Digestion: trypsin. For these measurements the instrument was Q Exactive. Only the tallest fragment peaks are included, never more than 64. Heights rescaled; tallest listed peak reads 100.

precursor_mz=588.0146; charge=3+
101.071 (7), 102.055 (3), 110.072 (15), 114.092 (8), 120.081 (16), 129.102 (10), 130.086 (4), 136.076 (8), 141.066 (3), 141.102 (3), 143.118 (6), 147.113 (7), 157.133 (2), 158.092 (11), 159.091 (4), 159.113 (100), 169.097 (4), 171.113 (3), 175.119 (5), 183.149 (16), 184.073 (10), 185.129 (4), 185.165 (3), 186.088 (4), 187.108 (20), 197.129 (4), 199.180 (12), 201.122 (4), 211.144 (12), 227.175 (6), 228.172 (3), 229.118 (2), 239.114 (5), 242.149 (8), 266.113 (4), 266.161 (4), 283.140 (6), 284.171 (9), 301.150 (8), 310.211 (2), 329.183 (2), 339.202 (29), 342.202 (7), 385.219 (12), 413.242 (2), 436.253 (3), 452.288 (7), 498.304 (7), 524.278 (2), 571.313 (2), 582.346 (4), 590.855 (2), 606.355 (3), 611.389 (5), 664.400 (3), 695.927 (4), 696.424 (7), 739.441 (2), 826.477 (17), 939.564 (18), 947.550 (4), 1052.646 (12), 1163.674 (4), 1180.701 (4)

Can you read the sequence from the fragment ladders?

The precursor at m/z 588.0146, charge 3+, has a neutral mass of 1761.022 Da.

y series, read from the C-terminus, starting from water plus a proton (19.018):
y1 147.113: +128.095 = K
y2 284.171: +137.058 = H
y3 385.219: +101.048 = T
y4 498.304: +113.085 = L/I
y5 611.389: +113.085 = L/I
y6 739.441: +128.052 = Q
y7 826.477: +87.036 = S
y8 939.564: +113.087 = L/I
y9 1052.646: +113.082 = L/I
y10 1180.701: +128.055 = Q
Spacing between the final y ion and MH+: 581.33 = a stretch that the mass alone does not identify

Series: b; read from: N-terminus; start: a proton (1.007):
b2 187.108: +186.101 = maybe S + V; order not shown
b3 301.150: +114.042 = N

Across the two ladders, b 301.150 to the complement of y 1180.701: 281.19 = a stretch that the mass alone does not identify

Result: <gap 186.101>N<gap 281.19>QLLSQLLTHK, incomplete where a mass is shown. L stands for leucine or isoleucine, which have the same mass.

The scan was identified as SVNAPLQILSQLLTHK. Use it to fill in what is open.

Gap 186.101 -> SV (186.100)
Gap 281.19 -> APL (281.174)
The whole peptide comes to 1761.015 Da, against 1761.022 measured.

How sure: 99%
Interpreted peaks: 159.113 = a2 | 339.202 = int PLQ | 187.108 = b2 | 939.564 = y8 | 826.477 = y7 | 183.149 = int PL-CO | 110.072 = imm. H | 385.219 = y3 | 199.180 = int IL-CO | 1052.646 = y9 | 211.144 = int PL | 158.092 = int NA-CO | 129.102 = y1-H2O | 284.171 = y2 | 242.149 = int LQ | 301.150 = b3 | 101.071 = imm. Q | 147.113 = y1 | 498.304 = y4 | 452.288 = int PLQI | 283.140 = b3-H2O | 227.175 = int IL | 239.114 = int TH | 611.389 = y5 | 186.088 = int NA | 266.161 = y2-H2O | 1180.701 = y10 | 695.927 = y12++ | 201.122 = int LS | 169.097 = b2-H2O | 1163.674 = y10-NH3 | 130.086 = y1-NH3 | 590.855 = y10++ | 739.441 = y6 | 329.183 = int LSQ